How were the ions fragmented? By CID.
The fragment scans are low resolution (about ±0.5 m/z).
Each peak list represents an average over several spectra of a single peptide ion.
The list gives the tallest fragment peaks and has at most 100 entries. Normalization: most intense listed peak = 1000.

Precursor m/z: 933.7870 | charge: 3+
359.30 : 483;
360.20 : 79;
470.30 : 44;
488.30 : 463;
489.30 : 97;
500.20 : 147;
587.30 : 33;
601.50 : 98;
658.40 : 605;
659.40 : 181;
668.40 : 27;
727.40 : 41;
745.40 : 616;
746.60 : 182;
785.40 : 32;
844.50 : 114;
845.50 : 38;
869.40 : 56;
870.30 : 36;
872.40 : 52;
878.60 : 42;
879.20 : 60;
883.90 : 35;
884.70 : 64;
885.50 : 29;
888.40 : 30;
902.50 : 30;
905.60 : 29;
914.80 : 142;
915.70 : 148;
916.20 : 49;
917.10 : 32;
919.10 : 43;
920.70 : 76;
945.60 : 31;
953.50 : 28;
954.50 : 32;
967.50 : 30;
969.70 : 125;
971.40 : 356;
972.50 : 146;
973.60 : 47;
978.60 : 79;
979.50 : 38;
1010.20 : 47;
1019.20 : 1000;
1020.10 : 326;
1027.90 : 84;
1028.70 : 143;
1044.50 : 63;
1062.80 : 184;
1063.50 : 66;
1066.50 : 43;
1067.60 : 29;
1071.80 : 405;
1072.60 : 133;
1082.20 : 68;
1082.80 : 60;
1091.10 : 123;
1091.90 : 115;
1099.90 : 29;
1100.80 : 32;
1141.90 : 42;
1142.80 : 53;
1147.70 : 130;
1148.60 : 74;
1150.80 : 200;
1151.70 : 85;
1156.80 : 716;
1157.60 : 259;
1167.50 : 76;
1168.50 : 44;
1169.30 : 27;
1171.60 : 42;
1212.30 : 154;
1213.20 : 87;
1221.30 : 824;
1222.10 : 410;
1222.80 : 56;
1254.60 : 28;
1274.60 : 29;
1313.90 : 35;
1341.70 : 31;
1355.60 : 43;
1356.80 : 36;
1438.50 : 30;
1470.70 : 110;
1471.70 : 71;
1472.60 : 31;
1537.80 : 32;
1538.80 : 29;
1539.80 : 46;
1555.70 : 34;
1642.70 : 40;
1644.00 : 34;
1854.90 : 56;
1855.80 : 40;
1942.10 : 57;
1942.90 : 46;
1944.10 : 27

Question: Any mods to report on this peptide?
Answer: Yes. Modification(s): oxidation on M8.

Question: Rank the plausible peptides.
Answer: DAQGQPQM[Oxidation]VPVSGDLSEVTVSGLEPSR - 99%

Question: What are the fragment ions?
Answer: 1019.20 [b20-H2O++], 1221.30 [b24++], 1156.80 [b23++], 745.40 [y7], 658.40 [y6], 359.30 [y3], 488.30 [y4], 1071.80 [b21++], 971.40 [b9], 1150.80 [y22++], 1062.80 [b21-H2O++], 746.60 [y7 iso1], 659.40 [y6 iso1], 1212.30 [b24-H2O++], 500.20 [b5], 972.50 [b9 iso1], 914.80 [y18++], 1147.70 [b23-H2O++], 969.70 [b19-H2O++], 1091.10 [b22-H2O++], 844.50 [y8], 1470.70 [y14-H2O], 601.50 [y5], 489.30 [y4 iso1], 1027.90 [b20++], 360.20 [y3 iso1], 978.60 [b19++], 1167.50 [b11], 1471.70 [y14-H2O iso1], 1044.50 [y10], 1854.90 [b18], 869.40 [b17-H2O++], 872.40 [b8], 1539.80 [b15], 470.30 [y4-H2O], 1168.50 [b11 iso1], 878.60 [b17++], 727.40 [y7-H2O], 1855.80 [b18 iso1], 845.50 [y8 iso1], 587.30 [y11++], 954.50 [b9-NH3], 945.60 [y9], 953.50 [b9-H2O], 1254.60 [b12]

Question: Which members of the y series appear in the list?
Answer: y3, y4, y5, y6, y7, y8, y9, y10, y11, y18 and y22.

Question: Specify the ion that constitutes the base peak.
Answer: m/z 1019.20 is due to b20-H2O++, that is, the first 20 residues (DAQGQPQMVPVSGDLSEVTV), charge 2+ after loss of water.